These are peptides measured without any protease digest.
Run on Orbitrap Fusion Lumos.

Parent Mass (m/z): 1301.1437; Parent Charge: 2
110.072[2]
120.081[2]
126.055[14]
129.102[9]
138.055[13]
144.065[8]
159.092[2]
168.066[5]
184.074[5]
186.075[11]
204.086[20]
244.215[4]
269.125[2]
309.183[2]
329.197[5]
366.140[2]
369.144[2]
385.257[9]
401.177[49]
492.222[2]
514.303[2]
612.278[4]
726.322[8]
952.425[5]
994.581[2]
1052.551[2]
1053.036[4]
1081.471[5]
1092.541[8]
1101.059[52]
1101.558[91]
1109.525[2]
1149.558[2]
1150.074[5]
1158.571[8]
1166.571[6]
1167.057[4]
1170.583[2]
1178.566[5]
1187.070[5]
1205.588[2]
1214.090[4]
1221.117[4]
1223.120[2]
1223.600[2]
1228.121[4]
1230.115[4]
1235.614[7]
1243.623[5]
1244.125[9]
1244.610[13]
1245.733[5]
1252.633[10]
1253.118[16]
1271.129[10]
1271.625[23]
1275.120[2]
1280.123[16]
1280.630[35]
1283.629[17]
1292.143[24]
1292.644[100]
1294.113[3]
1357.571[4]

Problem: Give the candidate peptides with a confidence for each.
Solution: ERDPNNPEEFEHLPRINERIP
How sure: firm, 99%

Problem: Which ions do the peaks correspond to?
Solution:
385.257  y3 +RIP
514.303  y4 +E
994.581  y8
1052.551  y17^2+
1101.059  y18^2+ +P
1158.571  y19^2+ +D
401.177  b3 +ERD
612.278  b5 +PN
726.322  b6 +N
952.425  b8 +PE
1081.471  b9 +E
1357.571  b11 +FE
1187.070  b19^2+
1243.623  b20^2+ +I
1092.541  y18-NH3^2+
1149.558  y19-H2O^2+
1150.074  y19-NH3^2+
1228.121  y20-NH3^2+
269.125  b2-NH3
1178.566  b19-NH3^2+
1292.143  parent-H2O^2+
1292.644  parent-NH3^2+
110.072  imm H
120.081  imm F
1101.558  y18^2+ iso1
1244.125  b20^2+ iso1

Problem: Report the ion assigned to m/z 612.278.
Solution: m/z 612.278 is identified as b5, representing the first 5 residues (ERDPN), charge 1+.

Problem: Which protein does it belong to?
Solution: Uncharacterized protein LOC103507178 isoform X1 (LOC103507178, A0A1S3CYT5), residues 141 to 161; the same sequence is also encoded elsewhere (other genes: 1).

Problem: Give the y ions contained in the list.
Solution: y3, y4, y8, y17, y18 and y19.